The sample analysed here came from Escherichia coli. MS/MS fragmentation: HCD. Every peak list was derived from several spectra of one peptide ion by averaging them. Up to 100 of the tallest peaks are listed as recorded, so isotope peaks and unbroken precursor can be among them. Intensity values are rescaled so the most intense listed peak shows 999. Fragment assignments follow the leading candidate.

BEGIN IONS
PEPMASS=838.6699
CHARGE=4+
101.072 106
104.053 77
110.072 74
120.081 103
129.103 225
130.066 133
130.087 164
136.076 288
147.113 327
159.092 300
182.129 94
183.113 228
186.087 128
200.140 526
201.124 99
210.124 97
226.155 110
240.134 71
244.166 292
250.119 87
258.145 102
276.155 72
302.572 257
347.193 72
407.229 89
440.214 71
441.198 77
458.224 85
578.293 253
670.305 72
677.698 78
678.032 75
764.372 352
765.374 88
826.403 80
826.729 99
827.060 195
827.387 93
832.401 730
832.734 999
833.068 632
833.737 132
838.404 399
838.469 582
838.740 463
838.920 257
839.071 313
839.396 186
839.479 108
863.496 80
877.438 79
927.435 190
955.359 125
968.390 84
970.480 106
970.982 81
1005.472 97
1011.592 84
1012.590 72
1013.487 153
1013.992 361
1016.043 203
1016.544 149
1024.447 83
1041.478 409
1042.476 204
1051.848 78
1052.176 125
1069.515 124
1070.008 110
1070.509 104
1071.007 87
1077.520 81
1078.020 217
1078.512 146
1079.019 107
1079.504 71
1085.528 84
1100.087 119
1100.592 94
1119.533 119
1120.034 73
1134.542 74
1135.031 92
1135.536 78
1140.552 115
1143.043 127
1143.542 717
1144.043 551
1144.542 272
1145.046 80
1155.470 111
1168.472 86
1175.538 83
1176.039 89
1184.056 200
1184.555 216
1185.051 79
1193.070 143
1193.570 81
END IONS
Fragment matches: 101.072 (imm. Q), 104.053 (imm. M), 120.081 (b3-H2O++), 129.103 (y1-H2O), 130.087 (y1-NH3), 136.076 (imm. Y), 147.113 (y1), 159.092 (imm. W), 182.129 (b2-H2O), 183.113 (b2-NH3), 200.140 (b2), 240.134 (b3-NH3), 258.145 (y2-H2O), 276.155 (y2), 347.193 (y3), 1011.592 (y9), 1012.590 (y9 isotope)
Suggested sequence: KAGNEYAKQVMQSWADAEWFLNRPALAEK (prob. 90%)
Calculated monoisotopic mass: 3350.6506 Da
Intensity explained: 16%
Bonds covered: 5 of 28
Source protein: Aconitate hydratase B (acnB, P36683)
Location: 137-165
Taxon: Escherichia coli
Order taken from the database: K1-A2, G3-F20, L21-L26